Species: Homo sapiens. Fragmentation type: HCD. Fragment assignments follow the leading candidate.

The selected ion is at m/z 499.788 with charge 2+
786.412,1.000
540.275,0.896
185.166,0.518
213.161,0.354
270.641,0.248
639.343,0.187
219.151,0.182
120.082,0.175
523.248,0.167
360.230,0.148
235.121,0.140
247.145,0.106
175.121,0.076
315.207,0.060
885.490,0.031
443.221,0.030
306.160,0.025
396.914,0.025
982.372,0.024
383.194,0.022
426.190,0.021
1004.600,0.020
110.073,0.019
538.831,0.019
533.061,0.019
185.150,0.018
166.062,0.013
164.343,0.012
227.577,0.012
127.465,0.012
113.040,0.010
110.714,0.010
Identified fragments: 110.073 immonium H | 120.082 immonium F | 175.121 y1 | 185.166 a2 | 213.161 b2 | 219.151 int VF-CO | 235.121 int PH | 247.145 int VF | 270.641 y4 2+ | 306.160 y2 | 360.230 b3 | 443.221 y3 | 523.248 y4-NH3 | 540.275 y4 | 639.343 y5 | 786.412 y6 | 885.490 y7
Possible identities:
  LVFVPHMR: 99%
Modifications: none
Elemental formula: C47H75N13O9S
Calculated monoisotopic mass: 997.5531 Da
Matched intensity: 94%
Source protein: Beta-1,4-galactosyltransferase 7 (B4GALT7, Q9UBV7)
Protein's organism: Homo sapiens
Precursor neutral mass: 997.561 Da
Residues whose order the peaks leave open: none